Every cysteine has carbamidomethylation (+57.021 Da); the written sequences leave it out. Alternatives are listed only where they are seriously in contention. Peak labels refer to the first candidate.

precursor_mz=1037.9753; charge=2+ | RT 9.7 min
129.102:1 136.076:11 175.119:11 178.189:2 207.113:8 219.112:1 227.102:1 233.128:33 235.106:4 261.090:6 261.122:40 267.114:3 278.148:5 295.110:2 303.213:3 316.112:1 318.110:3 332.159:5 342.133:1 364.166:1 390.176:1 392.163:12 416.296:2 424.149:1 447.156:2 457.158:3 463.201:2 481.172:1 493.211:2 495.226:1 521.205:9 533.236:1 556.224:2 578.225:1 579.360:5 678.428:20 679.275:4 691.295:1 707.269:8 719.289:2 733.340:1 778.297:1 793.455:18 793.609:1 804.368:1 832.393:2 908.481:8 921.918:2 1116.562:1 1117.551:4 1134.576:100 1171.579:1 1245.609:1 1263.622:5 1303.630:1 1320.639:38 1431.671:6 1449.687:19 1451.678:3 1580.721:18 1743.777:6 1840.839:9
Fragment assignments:
175.119 y1
303.213 y2
416.296 y3
579.360 y4
678.428 y5
793.455 y6
908.481 y7
1134.576 y9
1263.622 y10
1320.639 y11
1449.687 y12
1580.721 y13
1743.777 y14
1840.839 y15
235.106 b2
332.159 b3
495.226 b4
1116.562 y9-H2O
1117.551 y9-NH3
1245.609 y10-H2O
1431.671 y12-H2O
207.113 a2
227.102 int. EP
233.128 int. YP-CO
261.090 int. ME
261.122 int. YP
267.114 int. YM-CO
295.110 int. YM
316.112 int. EGE
318.110 int. MEG
392.163 int. PYM
447.156 int. MEGE
457.158 int. PEDD
481.172 int. YMEG
521.205 int. PYME
556.224 int. PEDDV
578.225 int. PYMEG
707.269 int. PYMEGE
719.289 int. PEDDVY
136.076 imm Y
Rank 1: AYPYMEGEPEDDVYLKR
Match probability: 99%
Modified residues: none | Molecular formula: C93H135N21O31S | Matched intensity: 92% | Backbone bonds with an ion: 14 of 16 | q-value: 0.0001 | Measured neutral mass: 2073.936 Da

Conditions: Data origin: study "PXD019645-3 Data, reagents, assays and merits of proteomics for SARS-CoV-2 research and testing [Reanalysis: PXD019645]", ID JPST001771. Sample details: material: cells. Enzymatic digestion was performed using trypsin. The mass spectrometer was Orbitrap Fusion Lumos.